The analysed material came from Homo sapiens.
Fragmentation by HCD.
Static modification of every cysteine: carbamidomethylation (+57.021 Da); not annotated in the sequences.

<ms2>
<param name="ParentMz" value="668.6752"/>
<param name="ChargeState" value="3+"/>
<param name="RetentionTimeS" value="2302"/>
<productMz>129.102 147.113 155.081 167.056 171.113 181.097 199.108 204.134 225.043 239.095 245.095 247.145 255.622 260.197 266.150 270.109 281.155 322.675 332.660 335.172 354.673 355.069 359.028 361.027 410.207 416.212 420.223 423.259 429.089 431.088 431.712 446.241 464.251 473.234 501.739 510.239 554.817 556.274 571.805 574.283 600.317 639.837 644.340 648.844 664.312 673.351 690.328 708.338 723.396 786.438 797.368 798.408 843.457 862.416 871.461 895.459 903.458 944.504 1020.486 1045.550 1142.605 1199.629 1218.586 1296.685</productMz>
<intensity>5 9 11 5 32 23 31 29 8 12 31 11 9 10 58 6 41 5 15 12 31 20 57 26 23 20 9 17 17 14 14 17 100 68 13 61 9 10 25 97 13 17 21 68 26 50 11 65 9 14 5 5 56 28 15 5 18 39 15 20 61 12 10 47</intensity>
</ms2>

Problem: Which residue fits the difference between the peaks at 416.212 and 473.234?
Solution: The gap amounts to 57.022; the matching residue is glycine (G) at residue mass 57.021.

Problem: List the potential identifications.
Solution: PTPPAPM[Oxidation]PGPTTGLVTGPDGK, probability 99%

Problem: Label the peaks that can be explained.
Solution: 464.25 = b5+ | 574.28 = y6+ | 473.23 = y5+ | 648.84 = y14++ | 708.34 = b7+ | 1142.61 = y12+ | 510.24 = int(PPAPM[Oxidation]) | 266.15 = int(PPA) | 843.46 = y9+ | 673.35 = y7+ | 1296.69 = y14+ | 944.50 = y10+ | 171.11 = a2+ | 199.11 = b2+ | 245.10 = int(PM[Oxidation]) | 204.13 = y2+ | 862.42 = b9+ | 571.81 = y12++ | 181.10 = b2-H2O+ | 644.34 = b7-CH4SO+ | 1045.55 = y11+ | 416.21 = y4+ | 903.46 = y19++ | 446.24 = b5-H2O+ | 639.84 = y14-H2O++ | 871.46 = y19-CH4SO++ | 786.44 = y8+ | 600.32 = y13++ | 1199.63 = y13+ | 155.08 = int(PG) | 690.33 = b7-H2O+ | 1218.59 = b13+ | 556.27 = y6-H2O+ | 147.11 = y1+ | 270.11 = int(GPD) | 129.10 = y1-H2O+

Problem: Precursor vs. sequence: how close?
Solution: From the calculated m/z, 668.6751, an error of +0.2 ppm follows.